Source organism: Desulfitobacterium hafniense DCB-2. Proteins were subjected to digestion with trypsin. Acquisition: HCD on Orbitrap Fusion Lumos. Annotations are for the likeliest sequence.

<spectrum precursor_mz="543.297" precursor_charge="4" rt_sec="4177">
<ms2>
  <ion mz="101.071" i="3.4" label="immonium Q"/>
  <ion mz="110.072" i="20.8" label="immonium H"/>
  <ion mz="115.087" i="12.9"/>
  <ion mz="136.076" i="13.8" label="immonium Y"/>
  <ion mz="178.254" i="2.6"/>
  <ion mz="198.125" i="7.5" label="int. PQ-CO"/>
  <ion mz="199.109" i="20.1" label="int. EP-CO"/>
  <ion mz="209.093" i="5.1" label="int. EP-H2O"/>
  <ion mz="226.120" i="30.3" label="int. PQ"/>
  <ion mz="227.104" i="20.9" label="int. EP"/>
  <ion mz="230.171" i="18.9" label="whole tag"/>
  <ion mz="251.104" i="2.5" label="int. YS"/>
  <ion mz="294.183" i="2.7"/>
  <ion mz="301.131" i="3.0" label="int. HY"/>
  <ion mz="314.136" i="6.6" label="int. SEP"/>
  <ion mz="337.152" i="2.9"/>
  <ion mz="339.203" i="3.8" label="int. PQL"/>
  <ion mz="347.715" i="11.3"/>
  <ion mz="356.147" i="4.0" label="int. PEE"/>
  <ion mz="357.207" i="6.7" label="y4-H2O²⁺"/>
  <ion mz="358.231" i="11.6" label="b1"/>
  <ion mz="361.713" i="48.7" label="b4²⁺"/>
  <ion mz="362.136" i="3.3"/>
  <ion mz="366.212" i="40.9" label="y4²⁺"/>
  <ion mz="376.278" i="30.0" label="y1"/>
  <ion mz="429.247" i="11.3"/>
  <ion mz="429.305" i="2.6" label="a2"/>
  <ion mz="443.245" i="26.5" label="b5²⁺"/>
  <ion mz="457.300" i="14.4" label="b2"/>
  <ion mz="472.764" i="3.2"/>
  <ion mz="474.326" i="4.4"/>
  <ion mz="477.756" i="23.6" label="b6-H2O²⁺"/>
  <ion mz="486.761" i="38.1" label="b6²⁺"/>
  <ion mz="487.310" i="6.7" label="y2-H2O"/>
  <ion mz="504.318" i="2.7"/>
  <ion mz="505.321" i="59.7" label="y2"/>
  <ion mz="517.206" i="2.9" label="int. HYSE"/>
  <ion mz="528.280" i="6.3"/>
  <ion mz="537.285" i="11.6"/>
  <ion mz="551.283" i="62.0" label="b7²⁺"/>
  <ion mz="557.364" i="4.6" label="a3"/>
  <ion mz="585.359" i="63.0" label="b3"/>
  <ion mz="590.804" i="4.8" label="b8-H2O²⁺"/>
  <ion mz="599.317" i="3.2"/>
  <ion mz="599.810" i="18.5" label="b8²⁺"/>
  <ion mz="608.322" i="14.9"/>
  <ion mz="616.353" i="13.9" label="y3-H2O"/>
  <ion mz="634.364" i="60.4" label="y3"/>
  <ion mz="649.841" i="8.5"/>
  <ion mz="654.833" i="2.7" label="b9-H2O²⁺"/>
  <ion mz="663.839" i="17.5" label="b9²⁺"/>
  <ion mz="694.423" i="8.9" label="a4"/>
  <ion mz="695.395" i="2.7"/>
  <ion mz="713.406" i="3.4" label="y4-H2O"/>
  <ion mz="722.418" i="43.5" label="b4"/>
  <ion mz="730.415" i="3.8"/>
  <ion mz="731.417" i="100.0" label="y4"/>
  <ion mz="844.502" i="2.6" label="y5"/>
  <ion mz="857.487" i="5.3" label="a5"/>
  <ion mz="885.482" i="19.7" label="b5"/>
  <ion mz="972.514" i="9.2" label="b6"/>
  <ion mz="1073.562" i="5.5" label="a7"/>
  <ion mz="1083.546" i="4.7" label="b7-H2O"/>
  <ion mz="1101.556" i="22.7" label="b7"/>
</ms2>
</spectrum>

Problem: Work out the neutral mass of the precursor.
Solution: Result 2169.159 Da; calc: (m/z − 1.00728) × 4.

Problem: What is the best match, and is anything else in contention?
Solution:
#1 (tmt)-QVQHYSEPQLPEEK(tmt)	0.99

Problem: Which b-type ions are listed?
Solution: b1, b2, b3, b4, b5, b6, b7, b8 and b9.

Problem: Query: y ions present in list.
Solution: y1, y2, y3, y4 and y5.

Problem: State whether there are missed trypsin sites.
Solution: None were missed.